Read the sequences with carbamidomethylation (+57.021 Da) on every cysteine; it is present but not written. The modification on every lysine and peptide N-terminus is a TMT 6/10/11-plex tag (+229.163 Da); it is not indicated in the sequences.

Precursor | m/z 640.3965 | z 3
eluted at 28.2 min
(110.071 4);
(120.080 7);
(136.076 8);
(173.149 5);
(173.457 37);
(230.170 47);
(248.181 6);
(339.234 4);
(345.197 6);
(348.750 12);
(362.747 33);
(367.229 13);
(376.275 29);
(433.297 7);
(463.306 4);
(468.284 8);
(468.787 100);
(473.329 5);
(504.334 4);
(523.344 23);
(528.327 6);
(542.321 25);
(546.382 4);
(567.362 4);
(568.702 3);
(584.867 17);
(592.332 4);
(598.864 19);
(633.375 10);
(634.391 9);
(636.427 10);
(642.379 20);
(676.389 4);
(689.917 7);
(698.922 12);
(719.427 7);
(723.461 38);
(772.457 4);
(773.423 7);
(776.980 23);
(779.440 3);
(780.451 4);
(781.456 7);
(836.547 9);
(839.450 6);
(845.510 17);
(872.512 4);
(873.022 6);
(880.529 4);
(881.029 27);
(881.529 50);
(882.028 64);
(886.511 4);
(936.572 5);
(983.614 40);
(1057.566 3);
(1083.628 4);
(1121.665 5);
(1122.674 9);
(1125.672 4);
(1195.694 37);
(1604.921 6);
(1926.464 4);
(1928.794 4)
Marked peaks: {"y1": 376.275, "y2": 523.344, "y3": 636.427, "y4": 723.461, "y5": 836.547, "y6": 983.614, "y8": 1195.694, "y9++": 776.980, "b1": 367.229, "b2++": 362.747, "b4": 936.572, "b4++": 468.787, "b5": 1083.628, "b5++": 542.321, "b6++": 598.864, "b7++": 642.379, "b8++": 698.922, "b9++": 772.457, "b7-H2O++": 633.375, "b8-H2O++": 689.917, "a1": 339.234, "precursor-H2O+++": 634.391, "Imm-H": 110.071, "Imm-F": 120.080, "tag ion": 230.170}
ID: HKPDFISLFK
Match confidence: 99%
Modifications: only the fixed ones
Calculated monoisotopic mass: 1918.1649 Da
Intensity explained: 58%
Backbone bonds with an ion: 8 of 9
Taxon: Homo sapiens
Order not fixed by the main ion series: P3-D4

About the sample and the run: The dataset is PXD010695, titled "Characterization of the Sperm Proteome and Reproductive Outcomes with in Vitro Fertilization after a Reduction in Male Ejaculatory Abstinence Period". The sample is from Homo sapiens. Sample conditions: material: sperm from semen; clinical group: normal. Proteins were subjected to digestion with trypsin. Instrument used: Orbitrap Fusion. Fragmentation used: HCD.